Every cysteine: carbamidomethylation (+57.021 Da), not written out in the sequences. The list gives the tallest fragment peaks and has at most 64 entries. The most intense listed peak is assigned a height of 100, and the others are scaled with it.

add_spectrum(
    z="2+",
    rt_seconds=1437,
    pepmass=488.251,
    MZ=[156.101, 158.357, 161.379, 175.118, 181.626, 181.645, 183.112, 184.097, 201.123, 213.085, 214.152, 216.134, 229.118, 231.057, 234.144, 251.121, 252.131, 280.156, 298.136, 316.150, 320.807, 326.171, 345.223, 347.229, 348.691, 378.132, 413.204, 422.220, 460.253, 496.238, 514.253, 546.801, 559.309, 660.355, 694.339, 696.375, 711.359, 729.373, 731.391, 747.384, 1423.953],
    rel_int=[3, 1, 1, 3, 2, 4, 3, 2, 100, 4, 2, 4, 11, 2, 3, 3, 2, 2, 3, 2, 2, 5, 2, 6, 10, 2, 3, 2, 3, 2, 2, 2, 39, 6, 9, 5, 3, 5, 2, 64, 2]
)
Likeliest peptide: DISTPDLSK (very high)
Formula: C41H70N10O17
Share of listed intensity explained: 79%
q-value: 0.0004
From protein: Phospholipid-transporting ATPase DNF2 (DNF2, Q12675)
Protein positions: 67-75
Precursor neutral mass: 974.487 Da
Peak labels: a2 = 201.123 | internal PD = 213.085 | y2-H2O = 216.134 | b2 = 229.118 | y2 = 234.144 | y5²⁺ = 280.156 | b3-H2O = 298.136 | b3 = 316.150 | internal PDL = 326.171 | y3 = 347.229 | internal PDLS = 413.204 | b5-H2O = 496.238 | b5 = 514.253 | y5 = 559.309 | y6 = 660.355 | y7-H2O = 729.373 | y7 = 747.384

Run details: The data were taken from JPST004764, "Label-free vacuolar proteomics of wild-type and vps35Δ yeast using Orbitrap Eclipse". The sample comes from Saccharomyces cerevisiae. Recorded for this sample: strain: BY4741; material: isolated vacuoles; genotype: vps35 deletion; time: stationary phase. Peptides were produced with trypsin as the protease. Instrument and fragmentation method: Orbitrap Eclipse, HCD.